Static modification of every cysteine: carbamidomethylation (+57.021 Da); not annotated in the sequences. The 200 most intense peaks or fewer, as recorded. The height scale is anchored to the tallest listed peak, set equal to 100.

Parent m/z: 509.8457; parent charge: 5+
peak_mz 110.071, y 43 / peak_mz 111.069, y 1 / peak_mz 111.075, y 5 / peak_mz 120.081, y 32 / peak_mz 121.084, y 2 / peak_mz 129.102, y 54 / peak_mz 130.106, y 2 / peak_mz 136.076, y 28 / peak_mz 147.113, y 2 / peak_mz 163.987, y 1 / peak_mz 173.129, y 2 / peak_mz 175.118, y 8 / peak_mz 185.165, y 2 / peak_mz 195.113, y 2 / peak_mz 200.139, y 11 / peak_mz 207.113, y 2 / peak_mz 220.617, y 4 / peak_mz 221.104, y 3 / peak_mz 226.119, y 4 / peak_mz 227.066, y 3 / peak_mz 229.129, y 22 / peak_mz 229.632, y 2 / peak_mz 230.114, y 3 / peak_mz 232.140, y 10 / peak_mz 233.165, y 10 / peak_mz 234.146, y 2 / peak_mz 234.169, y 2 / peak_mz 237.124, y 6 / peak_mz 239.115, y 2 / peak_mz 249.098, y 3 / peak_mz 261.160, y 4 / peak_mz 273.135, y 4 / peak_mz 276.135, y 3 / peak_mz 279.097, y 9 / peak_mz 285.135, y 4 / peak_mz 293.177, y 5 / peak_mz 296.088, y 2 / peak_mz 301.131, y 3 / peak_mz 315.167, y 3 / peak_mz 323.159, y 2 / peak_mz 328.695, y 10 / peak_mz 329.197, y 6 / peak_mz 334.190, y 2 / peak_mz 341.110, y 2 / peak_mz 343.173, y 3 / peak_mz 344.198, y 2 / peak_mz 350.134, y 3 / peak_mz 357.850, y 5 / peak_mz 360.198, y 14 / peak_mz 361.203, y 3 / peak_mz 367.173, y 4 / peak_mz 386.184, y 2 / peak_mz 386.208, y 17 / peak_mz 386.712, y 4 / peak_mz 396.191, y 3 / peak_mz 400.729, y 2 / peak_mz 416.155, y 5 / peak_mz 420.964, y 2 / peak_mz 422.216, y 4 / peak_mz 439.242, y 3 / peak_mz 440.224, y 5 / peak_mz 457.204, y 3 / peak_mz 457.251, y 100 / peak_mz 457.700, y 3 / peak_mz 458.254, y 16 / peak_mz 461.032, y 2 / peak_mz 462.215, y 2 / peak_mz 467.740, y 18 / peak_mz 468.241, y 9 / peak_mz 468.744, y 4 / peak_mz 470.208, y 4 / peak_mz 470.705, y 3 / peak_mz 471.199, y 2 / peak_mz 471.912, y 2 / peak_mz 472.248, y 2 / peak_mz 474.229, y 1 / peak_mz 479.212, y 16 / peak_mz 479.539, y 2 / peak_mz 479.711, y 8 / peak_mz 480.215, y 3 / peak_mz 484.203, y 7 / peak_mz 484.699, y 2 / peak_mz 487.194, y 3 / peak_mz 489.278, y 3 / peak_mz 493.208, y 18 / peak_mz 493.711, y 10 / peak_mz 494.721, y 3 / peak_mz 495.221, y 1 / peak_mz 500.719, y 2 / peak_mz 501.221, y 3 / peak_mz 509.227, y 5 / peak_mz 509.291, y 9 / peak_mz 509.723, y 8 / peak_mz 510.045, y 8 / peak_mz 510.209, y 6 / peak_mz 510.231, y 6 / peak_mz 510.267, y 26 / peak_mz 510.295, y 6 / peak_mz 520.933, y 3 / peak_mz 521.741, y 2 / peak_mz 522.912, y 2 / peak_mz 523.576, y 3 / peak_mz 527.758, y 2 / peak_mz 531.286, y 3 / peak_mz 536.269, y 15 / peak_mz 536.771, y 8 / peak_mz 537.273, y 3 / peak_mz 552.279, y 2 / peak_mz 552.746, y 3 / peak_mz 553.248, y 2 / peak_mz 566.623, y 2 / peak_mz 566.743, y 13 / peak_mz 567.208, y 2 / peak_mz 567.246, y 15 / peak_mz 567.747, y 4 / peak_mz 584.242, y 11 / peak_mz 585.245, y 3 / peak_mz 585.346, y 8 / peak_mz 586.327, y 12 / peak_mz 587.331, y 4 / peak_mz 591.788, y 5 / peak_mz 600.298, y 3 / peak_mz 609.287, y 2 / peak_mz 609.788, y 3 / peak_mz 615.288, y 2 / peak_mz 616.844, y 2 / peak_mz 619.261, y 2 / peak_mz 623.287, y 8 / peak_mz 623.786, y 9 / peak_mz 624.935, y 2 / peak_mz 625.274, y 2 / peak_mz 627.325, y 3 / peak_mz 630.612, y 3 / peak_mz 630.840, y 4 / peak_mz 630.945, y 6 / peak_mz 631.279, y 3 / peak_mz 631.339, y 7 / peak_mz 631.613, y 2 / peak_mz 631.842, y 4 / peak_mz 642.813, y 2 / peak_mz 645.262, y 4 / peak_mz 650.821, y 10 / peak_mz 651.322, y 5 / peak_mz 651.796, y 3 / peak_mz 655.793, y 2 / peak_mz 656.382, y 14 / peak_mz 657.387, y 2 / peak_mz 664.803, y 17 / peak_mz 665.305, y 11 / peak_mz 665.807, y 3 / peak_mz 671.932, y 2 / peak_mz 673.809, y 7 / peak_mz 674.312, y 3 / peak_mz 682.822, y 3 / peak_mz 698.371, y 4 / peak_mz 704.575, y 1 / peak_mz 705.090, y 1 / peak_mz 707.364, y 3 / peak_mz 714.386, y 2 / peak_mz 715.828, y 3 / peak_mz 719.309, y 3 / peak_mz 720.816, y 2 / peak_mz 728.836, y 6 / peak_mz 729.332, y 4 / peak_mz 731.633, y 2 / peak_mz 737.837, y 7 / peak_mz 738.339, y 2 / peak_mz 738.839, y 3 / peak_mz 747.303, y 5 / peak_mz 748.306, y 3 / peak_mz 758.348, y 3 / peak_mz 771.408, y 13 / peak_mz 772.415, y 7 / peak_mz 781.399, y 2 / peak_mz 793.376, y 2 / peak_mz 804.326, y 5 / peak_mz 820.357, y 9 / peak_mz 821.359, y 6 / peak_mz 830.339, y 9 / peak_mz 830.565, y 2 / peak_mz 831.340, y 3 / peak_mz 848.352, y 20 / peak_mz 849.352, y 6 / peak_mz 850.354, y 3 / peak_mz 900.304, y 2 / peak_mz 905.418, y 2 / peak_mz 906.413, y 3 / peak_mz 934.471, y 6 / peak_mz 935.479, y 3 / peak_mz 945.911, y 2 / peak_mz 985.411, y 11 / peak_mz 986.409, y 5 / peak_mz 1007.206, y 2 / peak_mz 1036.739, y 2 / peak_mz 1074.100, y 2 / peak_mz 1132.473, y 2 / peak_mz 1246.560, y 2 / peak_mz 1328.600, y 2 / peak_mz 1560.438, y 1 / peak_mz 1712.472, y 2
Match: (pyro)-QDNSRYTHFLTQHYDAKPQGR, near certain, 99%
Modified residues: cyclisation to pyroglutamate on the N-terminus; Molecular formula: C111H161N35O35; Explained intensity: 69%; Bonds covered: 18 of 20; Taxon: Homo sapiens
Assigned peaks: 110.071 [Imm-H] | 111.075 [Imm-H 13C] | 120.081 [Imm-F] | 121.084 [Imm-F 13C] | 136.076 [Imm-Y] | 175.118 [y1] | 200.139 [internal-AK] | 220.617 [y4-NH3^2+] | 221.104 [internal-TH-H2O] | 226.119 [internal-PQ] | 227.066 [b2] | 229.129 [y4^2+] | 229.632 [y4^2+ 13C] | 230.114 [internal-TQ] | 232.140 [y2] | 233.165 [internal-FL-CO] | 234.169 [internal-FL-CO 13C] | 239.115 [internal-TH] | 261.160 [internal-FL] | 273.135 [internal-HY-CO] | 279.097 [internal-YD] | 285.135 [internal-HF] | 293.177 [y5^2+] | 301.131 [internal-HY] | 315.167 [internal-DAK] | 328.695 [y6^2+] | 329.197 [y6^2+ 13C] | 341.110 [b3] | 343.173 [y3-NH3] | 350.134 [internal-YDA] | 357.850 [y9^3+] | 360.198 [y3] | 361.203 [y3 13C] | 367.173 [internal-TQH] | 386.184 [internal-THF] | 386.208 [y7^2+] | 386.712 [y7^2+ 13C] | 416.155 [internal-HYD] | 439.242 [y4-H2O] | 440.224 [y4-NH3] | 457.251 [y4] | 458.254 [y4 13C] | 467.740 [y8^2+] | 468.241 [y8^2+ 13C] | 468.744 [y8^2+ 13C2] | 471.912 [y12^3+] | 472.248 [y12^3+ 13C] | 484.203 [b8-H2O^2+] | 487.194 [internal-HYDA] | 493.208 [b8^2+] | 493.711 [b8^2+ 13C] | 520.933 [y13^3+] | 527.758 [y9-NH3^2+] | 536.269 [y9^2+] | 536.771 [y9^2+ 13C] | 537.273 [y9^2+ 13C2] | 566.623 [y14^3+] | 566.743 [b9^2+] | 567.246 [b9^2+ 13C] | 567.747 [b9^2+ 13C2] | 584.242 [b5] | 585.245 [b5 13C] | 585.346 [y5] | 591.788 [y10-NH3^2+] | 600.298 [y10^2+] | 623.287 [b10^2+] | 623.786 [b10^2+ 13C] | 630.612 [b15^3+] | 630.945 [b15^3+ 13C] | 631.279 [b15^3+ 13C2] | 631.613 [b15^3+ 13C3] | 650.821 [y11^2+] | 651.322 [y11^2+ 13C] | 656.382 [y6] | 657.387 [y6 13C] | 664.803 [b11-H2O^2+] | 665.305 [b11-H2O^2+ 13C] | 665.807 [b11-H2O^2+ 13C2] | 673.809 [b11^2+] | 674.312 [b11^2+ 13C] | 707.364 [y12^2+] | 719.309 [a6] | 728.836 [b12-H2O^2+] | 729.332 [b12-H2O^2+ 13C] | 737.837 [b12^2+] | 738.339 [b12^2+ 13C] | 738.839 [b12^2+ 13C2] | 747.303 [b6] | 748.306 [b6 13C] | 771.408 [y7] | 772.415 [y7 13C] | 820.357 [a7] | 821.359 [a7 13C] | 830.339 [b7-H2O] | 831.340 [b7-H2O 13C] | 848.352 [b7] | 849.352 [b7 13C] | 850.354 [b7 13C2] | 934.471 [y8] | 935.479 [y8 13C] | 985.411 [b8] | 986.409 [b8 13C] | 1132.473 [b9] | 1328.600 [b11-H2O]

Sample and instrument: The sample material stems from Homo sapiens. Precursors were fragmented using HCD.